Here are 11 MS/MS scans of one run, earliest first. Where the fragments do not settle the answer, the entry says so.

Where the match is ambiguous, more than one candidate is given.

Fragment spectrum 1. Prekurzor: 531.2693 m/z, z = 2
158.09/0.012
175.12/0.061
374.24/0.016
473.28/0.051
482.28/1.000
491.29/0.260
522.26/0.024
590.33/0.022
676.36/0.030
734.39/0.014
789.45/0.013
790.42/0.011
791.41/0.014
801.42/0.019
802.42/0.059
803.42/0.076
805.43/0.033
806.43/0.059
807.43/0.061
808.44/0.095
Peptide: (tmtpro)-S(ph)SSGALR
Conf.: 80%
Runners-up: none close
Peaks accounted for: y1 = 175.12 | y6 = 590.33 | y1-NH3 = 158.09 | b5-H3PO4 = 676.36 | b6-H3PO4 = 789.45 | precursor-H3PO4^2+ = 482.28 | precursor-H2O^2+ = 522.26

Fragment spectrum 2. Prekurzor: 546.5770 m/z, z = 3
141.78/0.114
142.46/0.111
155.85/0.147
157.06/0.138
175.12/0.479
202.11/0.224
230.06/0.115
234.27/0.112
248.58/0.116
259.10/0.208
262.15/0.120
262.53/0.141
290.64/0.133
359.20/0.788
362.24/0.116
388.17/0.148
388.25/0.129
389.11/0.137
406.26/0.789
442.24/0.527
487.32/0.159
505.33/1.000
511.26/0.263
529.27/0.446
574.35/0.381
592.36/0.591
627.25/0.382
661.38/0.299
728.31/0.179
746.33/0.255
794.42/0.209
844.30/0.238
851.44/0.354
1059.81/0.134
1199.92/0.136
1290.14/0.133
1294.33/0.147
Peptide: (tmtpro)-TVSSDGC(cam)ST(ph)PSR
Conf.: 95%
Runners-up: none close
Molecular formula: C55[13C]7H106N17[15N]2O28PS
Theoretical neutral mass: 1636.7089 Da
Precursor mass error: +0.2 ppm
Cleavages seen: 9 of 11
Protein's organism: Homo sapiens
Peaks accounted for: y1 = 175.12 | y2 = 262.15 | y3 = 359.20 | y5 = 627.25 | y7 = 844.30 | b1 = 406.26 | b2 = 505.33 | b3 = 592.36 | b5 = 794.42 | b6 = 851.44 | y4-H3PO4 = 442.24 | y5-H3PO4 = 529.27 | y7-H3PO4 = 746.33 | b2-H2O = 487.32 | b3-H2O = 574.35 | b4-H2O = 661.38

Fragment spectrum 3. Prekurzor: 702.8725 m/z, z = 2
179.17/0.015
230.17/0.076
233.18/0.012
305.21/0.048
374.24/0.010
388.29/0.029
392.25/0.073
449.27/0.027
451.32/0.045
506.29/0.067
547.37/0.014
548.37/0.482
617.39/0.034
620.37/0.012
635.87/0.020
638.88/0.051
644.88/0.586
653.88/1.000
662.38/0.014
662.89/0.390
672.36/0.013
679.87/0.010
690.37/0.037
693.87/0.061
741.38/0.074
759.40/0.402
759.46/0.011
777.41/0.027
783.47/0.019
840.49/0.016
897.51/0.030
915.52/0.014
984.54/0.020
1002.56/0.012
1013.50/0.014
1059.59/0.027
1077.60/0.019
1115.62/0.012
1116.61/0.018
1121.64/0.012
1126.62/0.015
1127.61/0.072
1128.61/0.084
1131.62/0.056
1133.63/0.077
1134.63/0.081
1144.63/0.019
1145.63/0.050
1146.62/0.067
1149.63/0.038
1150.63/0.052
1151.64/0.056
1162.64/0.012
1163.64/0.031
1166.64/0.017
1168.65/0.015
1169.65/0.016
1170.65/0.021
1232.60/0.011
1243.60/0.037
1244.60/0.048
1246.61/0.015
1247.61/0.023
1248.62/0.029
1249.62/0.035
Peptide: (tmtpro)-SGGPSS(ph)PK(tmtpro)
Conf.: 98%
Runners-up: none close
Molecular formula: C45[13C]14H100N11[15N]4O21P
Theoretical neutral mass: 1403.7307 Da
Precursor mass error: -0.2 ppm
Cleavages seen: 6 of 7
Protein's organism: Homo sapiens
Peaks accounted for: y1 = 451.32 | y2 = 548.37 | y7 = 1013.50 | b1 = 392.25 | b2 = 449.27 | b3 = 506.29 | b5 = 690.37 | y3-H3PO4 = 617.39 | y7-H3PO4 = 915.52 | b5-H2O = 672.36 | b6-H3PO4 = 759.40 | a5 = 662.38 | precursor-H3PO4^2+ = 653.88 | precursor-H2O^2+ = 693.87 | whole tag = 305.21

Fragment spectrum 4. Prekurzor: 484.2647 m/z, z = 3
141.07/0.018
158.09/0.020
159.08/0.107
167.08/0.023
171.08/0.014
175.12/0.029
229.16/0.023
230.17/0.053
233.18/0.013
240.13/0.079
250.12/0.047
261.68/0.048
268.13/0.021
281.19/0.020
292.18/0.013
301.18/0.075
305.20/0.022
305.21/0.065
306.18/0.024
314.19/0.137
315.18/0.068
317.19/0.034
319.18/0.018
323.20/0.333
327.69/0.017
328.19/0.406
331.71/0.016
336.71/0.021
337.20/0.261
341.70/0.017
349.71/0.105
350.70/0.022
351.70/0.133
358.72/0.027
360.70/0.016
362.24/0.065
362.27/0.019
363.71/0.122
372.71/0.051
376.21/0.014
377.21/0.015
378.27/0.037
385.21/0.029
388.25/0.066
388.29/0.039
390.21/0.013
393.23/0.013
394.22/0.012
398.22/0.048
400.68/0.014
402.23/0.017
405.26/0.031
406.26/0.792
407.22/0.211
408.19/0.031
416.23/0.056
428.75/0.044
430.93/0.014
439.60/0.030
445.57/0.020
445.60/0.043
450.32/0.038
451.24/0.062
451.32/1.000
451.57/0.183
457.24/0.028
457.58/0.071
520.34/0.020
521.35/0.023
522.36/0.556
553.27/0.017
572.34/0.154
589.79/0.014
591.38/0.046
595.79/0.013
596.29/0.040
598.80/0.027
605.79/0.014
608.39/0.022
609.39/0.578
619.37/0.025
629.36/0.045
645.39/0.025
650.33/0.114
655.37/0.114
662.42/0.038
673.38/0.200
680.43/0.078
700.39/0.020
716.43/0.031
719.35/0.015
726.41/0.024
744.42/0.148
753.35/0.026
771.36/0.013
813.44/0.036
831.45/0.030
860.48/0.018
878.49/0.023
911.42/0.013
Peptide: (tmtpro)-TPS(ph)TASAK(tmtpro)
Conf.: 90%
Runners-up: (tmtpro)-TPST(ph)ASAK(tmtpro) [5%]
Molecular formula: C47[13C]14H106N11[15N]4O22P
Theoretical neutral mass: 1449.7726 Da
Precursor mass error: -0.2 ppm
Cleavages seen: 5 of 7
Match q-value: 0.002
Protein's organism: Homo sapiens
Peaks accounted for (top candidate): y1 = 451.32 | y2 = 522.36 | y2^2+ = 261.68 | y3 = 609.39 | y3^2+ = 305.20 | y4 = 680.43 | b1 = 406.26 | b4 = 771.36 | y3-H2O = 591.38 | y4-H2O = 662.42 | y4-H2O^2+ = 331.71 | b3-H3PO4 = 572.34 | b4-H3PO4 = 673.38 | b4-H2O = 753.35 | b5-H3PO4 = 744.42 | b6-H3PO4 = 831.45 | b6-H2O = 911.42 | a1 = 378.27 | internal-AS-H2O = 141.07 | internal-AS = 159.08 | whole tag = 305.21

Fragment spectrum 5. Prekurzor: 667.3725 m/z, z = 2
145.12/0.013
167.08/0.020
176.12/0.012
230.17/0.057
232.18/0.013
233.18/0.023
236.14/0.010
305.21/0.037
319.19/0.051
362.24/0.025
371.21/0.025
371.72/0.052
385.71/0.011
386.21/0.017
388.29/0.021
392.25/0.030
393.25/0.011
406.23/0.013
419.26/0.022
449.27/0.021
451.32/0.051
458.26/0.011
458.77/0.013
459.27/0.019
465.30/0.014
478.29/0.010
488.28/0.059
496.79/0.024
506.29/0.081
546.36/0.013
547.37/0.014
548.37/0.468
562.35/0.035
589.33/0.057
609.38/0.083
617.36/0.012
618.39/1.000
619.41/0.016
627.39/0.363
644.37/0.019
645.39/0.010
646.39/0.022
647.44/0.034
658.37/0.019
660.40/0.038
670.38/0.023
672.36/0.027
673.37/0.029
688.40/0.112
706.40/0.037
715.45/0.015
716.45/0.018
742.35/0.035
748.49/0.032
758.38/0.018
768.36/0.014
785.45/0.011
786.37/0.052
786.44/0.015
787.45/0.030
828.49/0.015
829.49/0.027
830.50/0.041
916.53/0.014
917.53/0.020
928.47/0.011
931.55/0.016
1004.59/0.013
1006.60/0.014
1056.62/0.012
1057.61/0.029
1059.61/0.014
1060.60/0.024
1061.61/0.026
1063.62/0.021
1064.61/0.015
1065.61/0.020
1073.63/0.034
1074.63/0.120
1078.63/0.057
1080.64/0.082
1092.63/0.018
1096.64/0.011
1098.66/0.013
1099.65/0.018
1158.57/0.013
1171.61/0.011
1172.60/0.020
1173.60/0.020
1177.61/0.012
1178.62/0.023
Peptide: (tmtpro)-GGS(ph)TVPK(tmtpro)
Conf.: 85%
Runners-up: (tmtpro)-GGST(ph)VPK(tmtpro) [15%]
Molecular formula: C43[13C]14H99N10[15N]4O19P
Theoretical neutral mass: 1332.7300 Da
Precursor mass error: +0.4 ppm
Cleavages seen: 6 of 6
Protein's organism: Homo sapiens
Peaks accounted for (top candidate): y1 = 451.32 | y2 = 548.37 | y3 = 647.44 | y4 = 748.49 | b1 = 362.24 | b2 = 419.26 | b5 = 786.37 | b3-H3PO4 = 488.28 | b4-H3PO4 = 589.33 | b5-H3PO4 = 688.40 | b5-H2O = 768.36 | b6-H3PO4 = 785.45 | a5 = 758.38 | precursor-H3PO4^2+ = 618.39 | precursor-H2O^2+ = 658.37 | whole tag = 305.21

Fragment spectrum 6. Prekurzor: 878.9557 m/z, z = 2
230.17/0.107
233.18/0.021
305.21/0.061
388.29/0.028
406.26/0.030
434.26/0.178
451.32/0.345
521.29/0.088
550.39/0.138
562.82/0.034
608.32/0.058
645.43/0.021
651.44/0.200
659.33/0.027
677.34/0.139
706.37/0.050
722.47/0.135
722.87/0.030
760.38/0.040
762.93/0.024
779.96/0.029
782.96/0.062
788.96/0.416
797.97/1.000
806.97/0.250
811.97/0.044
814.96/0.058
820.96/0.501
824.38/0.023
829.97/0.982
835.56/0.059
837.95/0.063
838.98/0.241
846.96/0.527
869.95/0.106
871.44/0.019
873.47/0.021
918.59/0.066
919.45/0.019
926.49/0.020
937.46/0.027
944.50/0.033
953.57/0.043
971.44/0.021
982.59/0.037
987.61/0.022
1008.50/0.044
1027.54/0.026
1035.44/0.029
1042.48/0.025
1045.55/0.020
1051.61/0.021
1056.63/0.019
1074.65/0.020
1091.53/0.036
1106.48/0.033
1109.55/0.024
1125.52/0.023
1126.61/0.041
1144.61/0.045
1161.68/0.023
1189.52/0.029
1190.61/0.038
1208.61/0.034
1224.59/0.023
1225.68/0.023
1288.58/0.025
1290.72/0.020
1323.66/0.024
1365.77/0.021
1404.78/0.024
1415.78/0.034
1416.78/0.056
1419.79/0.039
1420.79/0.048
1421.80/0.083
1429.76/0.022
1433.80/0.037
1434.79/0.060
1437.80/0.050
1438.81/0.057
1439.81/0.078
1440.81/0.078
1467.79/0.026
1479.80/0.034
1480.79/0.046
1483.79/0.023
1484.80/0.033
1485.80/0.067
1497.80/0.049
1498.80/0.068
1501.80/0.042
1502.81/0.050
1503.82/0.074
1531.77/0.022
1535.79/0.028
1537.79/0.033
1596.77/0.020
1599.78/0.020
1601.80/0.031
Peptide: (tmtpro)-ESSS(ph)M(ox)LATVK(tmtpro)
Conf.: 98%
Runners-up: none close
Molecular formula: C59[13C]14H128N13[15N]4O27PS
Theoretical neutral mass: 1755.8975 Da
Precursor mass error: -0.4 ppm
Cleavages seen: 9 of 9
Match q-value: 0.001
Protein's organism: Homo sapiens
Peaks accounted for: y1 = 451.32 | y2 = 550.39 | y3 = 651.44 | y4 = 722.47 | y5 = 835.56 | y6 = 982.59 | y9 = 1323.66 | b1 = 434.26 | b2 = 521.29 | b3 = 608.32 | b6 = 1035.44 | b7 = 1106.48 | y6-CH4SO = 918.59 | y7-H3PO4 = 1051.61 | y9-H3PO4 = 1225.68 | b4-H3PO4 = 677.34 | b5-H3PO4 = 824.38 | b6-H3PO4 = 937.46 | b6-CH4SO = 971.44 | b7-H3PO4 = 1008.50 | b7-CH4SO = 1042.48 | b8-H3PO4 = 1109.55 | b8-H2O = 1189.52 | b9-H3PO4 = 1208.61 | b9-H2O = 1288.58 | a1 = 406.26 | precursor-H3PO4^2+ = 829.97 | precursor-CH4SO^2+ = 846.96 | precursor-H2O^2+ = 869.95 | whole tag = 305.21

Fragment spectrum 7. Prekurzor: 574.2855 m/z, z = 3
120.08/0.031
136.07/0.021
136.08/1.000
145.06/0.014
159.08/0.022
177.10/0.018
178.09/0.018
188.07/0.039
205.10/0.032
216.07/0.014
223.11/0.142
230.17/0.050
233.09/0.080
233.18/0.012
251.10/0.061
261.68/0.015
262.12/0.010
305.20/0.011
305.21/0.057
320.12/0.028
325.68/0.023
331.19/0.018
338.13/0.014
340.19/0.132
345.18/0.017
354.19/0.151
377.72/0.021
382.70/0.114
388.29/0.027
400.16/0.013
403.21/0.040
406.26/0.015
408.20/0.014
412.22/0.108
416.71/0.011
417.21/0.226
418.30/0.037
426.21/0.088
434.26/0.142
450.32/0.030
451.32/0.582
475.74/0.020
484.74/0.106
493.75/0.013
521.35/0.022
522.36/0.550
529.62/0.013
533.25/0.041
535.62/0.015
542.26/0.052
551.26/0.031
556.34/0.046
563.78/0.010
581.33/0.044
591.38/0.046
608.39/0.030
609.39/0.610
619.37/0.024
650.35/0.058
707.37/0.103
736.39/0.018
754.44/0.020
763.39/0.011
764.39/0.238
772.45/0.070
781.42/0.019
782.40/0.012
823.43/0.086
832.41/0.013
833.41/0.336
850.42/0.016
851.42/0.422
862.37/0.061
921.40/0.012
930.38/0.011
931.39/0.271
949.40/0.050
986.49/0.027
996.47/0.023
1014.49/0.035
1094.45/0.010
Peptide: (tmtpro)-EFS(ph)GGSYSAK(tmtpro)
Conf.: 99%
Runners-up: none close
Molecular formula: C61[13C]14H116N13[15N]4O26P
Theoretical neutral mass: 1719.8366 Da
Precursor mass error: -1.1 ppm
Cleavages seen: 7 of 9
Protein's organism: Homo sapiens
Peaks accounted for: y1 = 451.32 | y2 = 522.36 | y2^2+ = 261.68 | y3 = 609.39 | y3^2+ = 305.20 | y4 = 772.45 | b1 = 434.26 | b2 = 581.33 | b5 = 862.37 | b6 = 949.40 | y3-H2O = 591.38 | y4-H2O = 754.44 | y4-H2O^2+ = 377.72 | b3-H3PO4 = 650.35 | b4-H3PO4 = 707.37 | b5-H3PO4 = 764.39 | b6-H3PO4 = 851.42 | b6-H2O = 931.39 | b7-H3PO4 = 1014.49 | b7-H2O = 1094.45 | a1 = 406.26 | a6 = 921.40 | internal-GS = 145.06 | internal-SA = 159.08 | internal-SY-CO = 223.11 | internal-SY-H2O = 233.09 | internal-SY = 251.10 | internal-SYS-H2O = 320.12 | internal-SYS = 338.13 | Imm-F = 120.08 | Imm-Y = 136.08 | whole tag = 305.21

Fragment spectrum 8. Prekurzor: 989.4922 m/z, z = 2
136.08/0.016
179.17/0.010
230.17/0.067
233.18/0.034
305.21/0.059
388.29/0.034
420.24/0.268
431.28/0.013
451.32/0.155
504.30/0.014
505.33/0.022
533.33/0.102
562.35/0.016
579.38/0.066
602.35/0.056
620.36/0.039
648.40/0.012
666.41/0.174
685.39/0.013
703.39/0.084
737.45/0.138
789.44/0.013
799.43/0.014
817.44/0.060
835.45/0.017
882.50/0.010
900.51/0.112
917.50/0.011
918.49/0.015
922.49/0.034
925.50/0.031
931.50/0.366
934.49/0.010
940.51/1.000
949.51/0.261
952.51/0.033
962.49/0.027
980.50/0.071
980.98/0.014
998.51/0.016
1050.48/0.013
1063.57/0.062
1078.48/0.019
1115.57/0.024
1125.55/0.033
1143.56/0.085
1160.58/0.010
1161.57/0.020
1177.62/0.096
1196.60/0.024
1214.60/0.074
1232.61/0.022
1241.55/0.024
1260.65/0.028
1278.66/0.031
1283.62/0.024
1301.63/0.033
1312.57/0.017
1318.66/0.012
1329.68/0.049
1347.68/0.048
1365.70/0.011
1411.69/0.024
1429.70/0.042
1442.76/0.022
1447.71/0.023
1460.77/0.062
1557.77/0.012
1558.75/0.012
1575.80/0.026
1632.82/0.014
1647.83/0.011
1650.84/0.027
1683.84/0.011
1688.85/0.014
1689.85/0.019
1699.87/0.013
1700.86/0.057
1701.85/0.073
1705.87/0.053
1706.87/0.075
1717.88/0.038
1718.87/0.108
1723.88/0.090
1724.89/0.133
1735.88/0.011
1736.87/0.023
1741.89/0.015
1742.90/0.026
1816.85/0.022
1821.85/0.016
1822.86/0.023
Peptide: (tmtpro)-DIST(ph)NYYASQK(tmtpro)
Conf.: 55%
Runners-up: (tmtpro)-DIS(ph)TNYYASQK(tmtpro) [45%]
Protein's organism: Homo sapiens
Peaks accounted for (top candidate): y1 = 451.32 | y2 = 579.38 | y3 = 666.41 | y4 = 737.45 | y5 = 900.51 | y6 = 1063.57 | y7 = 1177.62 | y10 = 1558.75 | b1 = 420.24 | b2 = 533.33 | b3 = 620.36 | b6 = 1078.48 | b7 = 1241.55 | b8 = 1312.57 | y2-NH3 = 562.35 | y3-H2O = 648.40 | y5-H2O = 882.50 | y7-NH3 = 1160.58 | y8-H3PO4 = 1260.65 | y9-H3PO4 = 1347.68 | y10-H3PO4 = 1460.77 | b3-H2O = 602.35 | b4-H3PO4 = 703.39 | b5-H3PO4 = 817.44 | b7-H3PO4 = 1143.56 | b8-H3PO4 = 1214.60 | b9-H3PO4 = 1301.63 | b10-H3PO4 = 1429.70 | a2 = 505.33 | a6 = 1050.48 | precursor-H3PO4^2+ = 940.51 | precursor-NH3^2+ = 980.98 | Imm-Y = 136.08 | whole tag = 305.21

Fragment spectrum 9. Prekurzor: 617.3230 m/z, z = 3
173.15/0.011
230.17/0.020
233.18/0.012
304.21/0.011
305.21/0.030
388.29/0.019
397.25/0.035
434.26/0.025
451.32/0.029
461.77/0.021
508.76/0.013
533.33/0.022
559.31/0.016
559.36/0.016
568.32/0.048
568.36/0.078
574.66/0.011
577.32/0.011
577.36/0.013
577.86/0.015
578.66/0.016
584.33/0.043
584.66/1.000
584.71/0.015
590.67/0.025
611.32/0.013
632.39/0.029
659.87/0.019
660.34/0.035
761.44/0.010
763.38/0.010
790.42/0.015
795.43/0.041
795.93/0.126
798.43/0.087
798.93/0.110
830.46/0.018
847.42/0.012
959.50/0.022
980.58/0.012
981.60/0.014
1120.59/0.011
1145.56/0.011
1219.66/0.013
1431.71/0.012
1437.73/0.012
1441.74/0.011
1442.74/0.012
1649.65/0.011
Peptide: (tmtpro)-EVVES(ph)EGERK(tmtpro)
Conf.: 98%
Runners-up: none close
Molecular formula: C63[13C]14H131N16[15N]4O29P
Theoretical neutral mass: 1848.9480 Da
Precursor mass error: -0.4 ppm
Cleavages seen: 8 of 9
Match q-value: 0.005
Protein's organism: Homo sapiens
Peaks accounted for: y1 = 451.32 | y2^2+ = 304.21 | y4^2+ = 397.25 | y5^2+ = 461.77 | b1 = 434.26 | b2 = 533.33 | b3 = 632.39 | b4 = 761.44 | y7-H3PO4 = 1120.59 | y8-H3PO4 = 1219.66 | y9-H3PO4^2+ = 659.87 | b5-H3PO4 = 830.46 | b6-H3PO4 = 959.50 | b8-H3PO4 = 1145.56 | precursor-H3PO4^3+ = 584.66 | precursor-H2O^3+ = 611.32 | whole tag = 305.21

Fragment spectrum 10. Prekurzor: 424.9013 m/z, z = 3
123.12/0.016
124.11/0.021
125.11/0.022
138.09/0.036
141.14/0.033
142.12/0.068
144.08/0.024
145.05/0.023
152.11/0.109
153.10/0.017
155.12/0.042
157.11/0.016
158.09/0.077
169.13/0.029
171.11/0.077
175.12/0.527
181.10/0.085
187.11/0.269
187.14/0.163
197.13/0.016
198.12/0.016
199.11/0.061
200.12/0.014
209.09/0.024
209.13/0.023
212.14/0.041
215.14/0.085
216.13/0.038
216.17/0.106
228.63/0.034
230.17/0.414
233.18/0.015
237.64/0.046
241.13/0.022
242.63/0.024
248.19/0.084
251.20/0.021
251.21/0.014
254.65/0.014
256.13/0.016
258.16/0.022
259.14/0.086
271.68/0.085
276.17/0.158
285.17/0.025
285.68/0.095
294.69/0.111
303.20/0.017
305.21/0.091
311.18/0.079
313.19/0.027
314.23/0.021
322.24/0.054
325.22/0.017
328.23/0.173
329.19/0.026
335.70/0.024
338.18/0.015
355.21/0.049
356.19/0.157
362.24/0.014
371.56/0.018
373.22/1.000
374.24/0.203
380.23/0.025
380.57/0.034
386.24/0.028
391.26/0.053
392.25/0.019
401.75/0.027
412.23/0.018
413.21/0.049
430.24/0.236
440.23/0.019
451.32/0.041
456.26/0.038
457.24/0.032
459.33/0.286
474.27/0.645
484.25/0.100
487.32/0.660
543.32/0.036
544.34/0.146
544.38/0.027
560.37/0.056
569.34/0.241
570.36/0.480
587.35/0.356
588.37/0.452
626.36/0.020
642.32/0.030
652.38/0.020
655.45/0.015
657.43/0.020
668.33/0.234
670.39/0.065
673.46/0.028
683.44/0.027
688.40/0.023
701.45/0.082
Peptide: (tmtpro)-S(ph)LTLTPTR
Conf.: 98%
Runners-up: none close
Molecular formula: C46[13C]7H95N12[15N]2O19P
Theoretical neutral mass: 1271.6811 Da
Precursor mass error: +0.8 ppm
Cleavages seen: 6 of 7
Protein's organism: Homo sapiens
Peaks accounted for: y1 = 175.12 | y2 = 276.17 | y3 = 373.22 | y3^2+ = 187.11 | y4 = 474.27 | y4^2+ = 237.64 | y5 = 587.35 | y6 = 688.40 | y1-H2O = 157.11 | y1-NH3 = 158.09 | y2-H2O = 258.16 | y2-NH3 = 259.14 | y3-H2O = 355.21 | y3-NH3 = 356.19 | y4-H2O = 456.26 | y4-NH3 = 457.24 | y4-H2O^2+ = 228.63 | y5-H2O = 569.34 | y5-H2O^2+ = 285.17 | y6-H2O = 670.39 | y6-H2O^2+ = 335.70 | b2-H3PO4 = 487.32 | b3-H3PO4 = 588.37 | b3-H2O = 668.33 | b4-H3PO4 = 701.45 | internal-TP-CO = 171.11 | internal-TP-H2O = 181.10 | internal-LT-CO = 187.14 | internal-LT-H2O = 197.13 | internal-TP = 199.11 | internal-LT = 215.14 | whole tag = 305.21

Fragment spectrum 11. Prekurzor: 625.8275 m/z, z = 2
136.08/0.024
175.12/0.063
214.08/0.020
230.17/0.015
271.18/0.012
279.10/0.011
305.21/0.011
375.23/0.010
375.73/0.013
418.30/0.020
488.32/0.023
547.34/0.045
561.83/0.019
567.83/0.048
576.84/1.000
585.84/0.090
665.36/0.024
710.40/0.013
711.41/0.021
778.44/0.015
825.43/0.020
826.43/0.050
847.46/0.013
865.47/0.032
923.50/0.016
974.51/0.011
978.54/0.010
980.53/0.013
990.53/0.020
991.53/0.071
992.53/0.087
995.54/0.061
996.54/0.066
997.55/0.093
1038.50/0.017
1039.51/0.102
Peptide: (tmtpro)-GAYS(ph)LSIR
Conf.: 99%
Runners-up: none close
Molecular formula: C46[13C]7H89N12[15N]2O18P
Theoretical neutral mass: 1249.6392 Da
Precursor mass error: +1.0 ppm
Cleavages seen: 3 of 7
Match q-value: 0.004
Peaks accounted for: y1 = 175.12 | y3 = 375.23 | y4 = 488.32 | y2-NH3 = 271.18 | b4-H3PO4 = 665.36 | b5-H3PO4 = 778.44 | b6-H3PO4 = 865.47 | b7-H3PO4 = 978.54 | precursor-H3PO4^2+ = 576.84 | Imm-Y = 136.08 | whole tag = 305.21

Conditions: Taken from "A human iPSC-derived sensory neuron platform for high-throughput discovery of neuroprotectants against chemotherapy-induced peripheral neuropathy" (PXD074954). The specimen is from Homo sapiens. The sample: run type: fraction series; extract: Fe-NTA phosphopeptide enrichment; fraction: 20. Digest: trypsin. Recorded with HCD fragmentation (instrument: Orbitrap Ascend).